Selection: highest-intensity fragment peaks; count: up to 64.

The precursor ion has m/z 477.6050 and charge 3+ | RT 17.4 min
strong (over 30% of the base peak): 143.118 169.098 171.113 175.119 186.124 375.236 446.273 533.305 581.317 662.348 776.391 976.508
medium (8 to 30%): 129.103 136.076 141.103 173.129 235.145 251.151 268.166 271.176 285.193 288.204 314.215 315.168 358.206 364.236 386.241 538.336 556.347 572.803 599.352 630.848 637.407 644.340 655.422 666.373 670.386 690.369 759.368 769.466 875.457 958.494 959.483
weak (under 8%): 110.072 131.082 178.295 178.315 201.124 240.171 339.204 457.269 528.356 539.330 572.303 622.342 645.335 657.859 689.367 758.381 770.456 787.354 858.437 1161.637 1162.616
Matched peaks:
y1 +R: 175.119
y2 +L: 288.204
y3 +S: 375.236
y4 +A: 446.273
y5 +S: 533.305
y6 +E: 662.348
y7 +N: 776.391
y8 +V: 875.457
y9 +T: 976.508
y10 +K(cam): 1161.637
y10++: 581.317
y11++ +V: 630.848
y12++ +A: 666.373
b2 +VA: 171.113
b5 +VK(cam)T: 556.347
b6 +V: 655.422
b7 +N: 769.466
b11++: 572.303
y2-NH3: 271.176
y3-NH3: 358.206
y6-H2O: 644.340
y7-H2O: 758.381
y7-NH3: 759.368
y8-NH3: 858.437
y9-H2O: 958.494
y9-NH3: 959.483
y10-NH3++: 572.803
y11-NH3++: 622.342
y12-NH3++: 657.859
b5-H2O: 538.336
b6-H2O: 637.407
a2: 143.118
int TV-CO: 173.129
int TV: 201.124
int VK(cam): 285.193
int TVN: 315.168
int VK(cam)T: 386.241
Best candidate: VAVK(cam)TVNESASLR (90%)
Theoretical neutral mass: 1429.7889 Da; Intensity explained: 71%; Protein match: Insulin receptor (INSR, P06213); Position in protein: 1054-1066

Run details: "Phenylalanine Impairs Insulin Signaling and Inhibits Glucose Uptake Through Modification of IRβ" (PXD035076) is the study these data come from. Species sampled: Homo sapiens. Sample details: strain: HepG2; material: cells; genotype: ectopic expression of FLAG-tagged insulin receptor; extract: anti-FLAG immunoprecipitation of insulin receptor, on-bead trypsin digest. Peptides were generated by digestion with trypsin. Mass spectrometer: Orbitrap Fusion Lumos. Fragmentation method: HCD.